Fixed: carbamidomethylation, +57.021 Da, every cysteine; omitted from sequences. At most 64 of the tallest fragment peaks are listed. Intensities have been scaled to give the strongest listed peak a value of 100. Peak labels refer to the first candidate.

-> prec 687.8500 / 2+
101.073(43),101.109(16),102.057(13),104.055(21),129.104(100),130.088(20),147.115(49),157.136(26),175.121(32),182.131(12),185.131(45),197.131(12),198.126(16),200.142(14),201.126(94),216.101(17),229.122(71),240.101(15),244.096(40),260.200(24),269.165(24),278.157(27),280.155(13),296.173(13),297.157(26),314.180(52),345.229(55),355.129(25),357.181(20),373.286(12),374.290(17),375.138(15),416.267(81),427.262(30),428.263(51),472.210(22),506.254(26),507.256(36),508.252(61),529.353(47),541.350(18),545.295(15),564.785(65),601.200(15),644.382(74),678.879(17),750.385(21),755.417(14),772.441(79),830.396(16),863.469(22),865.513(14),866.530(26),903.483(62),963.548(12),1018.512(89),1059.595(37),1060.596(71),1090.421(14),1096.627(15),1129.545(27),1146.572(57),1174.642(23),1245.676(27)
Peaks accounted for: 175.121 [y1 +R], 345.229 [y3 +GL], 416.267 [y4 +A], 529.353 [y5 +I], 644.382 [y6 +D], 772.441 [y7 +Q], 903.483 [y8 +M], 1018.512 [y9 +D], 1146.572 [y10 +Q], 229.122 [b2 +VE], 357.181 [b3 +Q], 472.210 [b4 +D], 314.180 [y6-NH3++], 755.417 [y7-NH3], 1129.545 [y10-NH3], 564.785 [y10-H2O++], 201.126 [a2], 157.136 [int(IA-CO)], 185.131 [int(IA)], 216.101 [int(QD-CO)], 244.096 [int(QD)], 375.138 [int(QDM)], 101.073 [immonium Q], 102.057 [immonium E], 104.055 [immonium M]
Shortlist:
1. VEQDMQDIAGLR 99%
Modified residues: none
Elemental formula: C56H95N17O21S
Precursor error: +17.8 ppm
Bonds covered: 9 of 11
From protein: GTP pyrophosphokinase family protein (RAK27_07550, A0AAW9K8B3)

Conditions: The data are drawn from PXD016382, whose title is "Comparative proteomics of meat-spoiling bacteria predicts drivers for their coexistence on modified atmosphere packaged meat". Experimental condition: material: bacterial cells; medium: meat simulation medium; time: exponential growth phase. Protease: trypsin. MS2 spectra: HCD, acquired on Q Exactive HF-X.